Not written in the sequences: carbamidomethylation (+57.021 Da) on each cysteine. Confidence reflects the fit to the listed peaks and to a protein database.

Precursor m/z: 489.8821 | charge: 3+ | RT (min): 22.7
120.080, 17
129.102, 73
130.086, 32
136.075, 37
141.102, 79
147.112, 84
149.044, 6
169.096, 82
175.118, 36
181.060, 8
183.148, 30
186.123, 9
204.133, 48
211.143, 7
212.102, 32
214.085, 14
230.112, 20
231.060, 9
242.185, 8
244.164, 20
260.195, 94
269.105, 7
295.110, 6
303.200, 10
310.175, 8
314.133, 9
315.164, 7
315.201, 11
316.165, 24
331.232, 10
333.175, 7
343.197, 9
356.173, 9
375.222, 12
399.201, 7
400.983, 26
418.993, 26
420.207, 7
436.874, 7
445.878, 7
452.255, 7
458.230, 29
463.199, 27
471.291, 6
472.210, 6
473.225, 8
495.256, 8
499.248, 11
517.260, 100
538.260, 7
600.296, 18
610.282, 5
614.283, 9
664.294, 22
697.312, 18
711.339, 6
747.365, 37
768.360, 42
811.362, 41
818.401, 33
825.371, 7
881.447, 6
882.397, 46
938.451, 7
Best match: NMM[Oxidation]HIQSDNAYK 0.70; alternatively NM[Oxidation]MHIQSDNAYK 0.20
Protein match: Nebulin (Neb, A0A571BF58) | Residues: 1177-1188 | Observed mass: 1466.624 Da
Peak identities under the best match:
120.080, 17 (n/a)
129.102, 73 (y1-H2O)
130.086, 32 (y1-NH3)
136.075, 37 (Y immonium)
141.102, 79 (n/a)
147.112, 84 (y1)
149.044, 6 (n/a)
169.096, 82 (n/a)
175.118, 36 (n/a)
181.060, 8 (n/a)
183.148, 30 (n/a)
186.123, 9 (n/a)
204.133, 48 (n/a)
211.143, 7 (n/a)
212.102, 32 (n/a)
214.085, 14 (n/a)
230.112, 20 (n/a)
231.060, 9 (n/a)
242.185, 8 (n/a)
244.164, 20 (n/a)
260.195, 94 (n/a)
269.105, 7 (n/a)
295.110, 6 (n/a)
303.200, 10 (n/a)
310.175, 8 (y2)
314.133, 9 (n/a)
315.164, 7 (n/a)
315.201, 11 (n/a)
316.165, 24 (n/a)
331.232, 10 (n/a)
333.175, 7 (n/a)
343.197, 9 (n/a)
356.173, 9 (n/a)
375.222, 12 (n/a)
399.201, 7 (n/a)
400.983, 26 (n/a)
418.993, 26 (n/a)
420.207, 7 (n/a)
436.874, 7 (n/a)
445.878, 7 (n/a)
452.255, 7 (n/a)
458.230, 29 (n/a)
463.199, 27 (n/a)
471.291, 6 (n/a)
472.210, 6 (n/a)
473.225, 8 (n/a)
495.256, 8 (y4)
499.248, 11 (n/a)
517.260, 100 (n/a)
538.260, 7 (y9^2)
600.296, 18 (n/a)
610.282, 5 (y5)
614.283, 9 (n/a)
664.294, 22 (n/a)
697.312, 18 (y6)
711.339, 6 (n/a)
747.365, 37 (n/a)
768.360, 42 (n/a)
811.362, 41 (n/a)
818.401, 33 (n/a)
825.371, 7 (y7)
881.447, 6 (n/a)
882.397, 46 (n/a)
938.451, 7 (y8)

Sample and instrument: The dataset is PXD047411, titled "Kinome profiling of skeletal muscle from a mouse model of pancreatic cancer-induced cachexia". The sample was taken from Mus musculus. Sample details: strain: C57BL/6J; material: quadriceps muscle; extract: multiplexed kinase inhibitor bead enrichment. Proteolysis was carried out with trypsin. MS instrument: Q Exactive HF | fragmentation: HCD.